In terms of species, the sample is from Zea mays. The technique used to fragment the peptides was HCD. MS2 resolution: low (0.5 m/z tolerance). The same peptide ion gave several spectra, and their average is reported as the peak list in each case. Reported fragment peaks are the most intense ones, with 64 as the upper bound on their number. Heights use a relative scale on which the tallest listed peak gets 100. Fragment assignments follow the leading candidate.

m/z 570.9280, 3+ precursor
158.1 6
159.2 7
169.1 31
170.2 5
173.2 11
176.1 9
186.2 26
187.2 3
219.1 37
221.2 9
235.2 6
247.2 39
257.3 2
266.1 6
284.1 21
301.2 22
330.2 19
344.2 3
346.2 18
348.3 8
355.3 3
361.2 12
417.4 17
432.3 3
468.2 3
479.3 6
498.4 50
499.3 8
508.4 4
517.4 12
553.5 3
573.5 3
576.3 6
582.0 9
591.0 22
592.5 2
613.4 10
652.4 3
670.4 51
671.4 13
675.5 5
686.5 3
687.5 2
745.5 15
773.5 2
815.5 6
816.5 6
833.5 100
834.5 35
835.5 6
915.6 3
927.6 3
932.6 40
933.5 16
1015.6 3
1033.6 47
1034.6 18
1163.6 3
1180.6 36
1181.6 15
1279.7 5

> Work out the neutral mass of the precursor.
Using (m/z − 1.00728) × 3, the mass is 1709.762 Da.

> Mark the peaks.
- 361.2: y2 +WR
- 498.4: y3 +H
- 613.4: y4 +D
- 670.4: y5 +G
- 833.5: y6 +Y
- 417.4: y6++
- 932.6: y7 +V
- 1033.6: y8 +T
- 517.4: y8++
- 1180.6: y9 +F
- 591.0: y9++
- 1279.7: y10 +V
- 186.2: b2 +GQ
- 301.2: b3 +D
- 432.3: b4 +M
- 344.2: y2-NH3
- 652.4: y5-H2O
- 815.5: y6-H2O
- 816.5: y6-NH3
- 915.6: y7-NH3
- 1015.6: y8-H2O
- 508.4: y8-H2O++
- 1163.6: y9-NH3
- 582.0: y9-H2O++
- 169.1: b2-NH3
- 284.1: b3-NH3
- 159.2: imm(W)
- 499.3: y3 isotope
- 671.4: y5 isotope
- 834.5: y6 isotope
- 933.5: y7 isotope
- 1034.6: y8 isotope
- 1181.6: y9 isotope

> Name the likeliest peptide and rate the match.
GQDMVFTVYGDHWR
Match probability: 99%
Competing matches: none found

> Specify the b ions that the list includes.
b2, b3 and b4.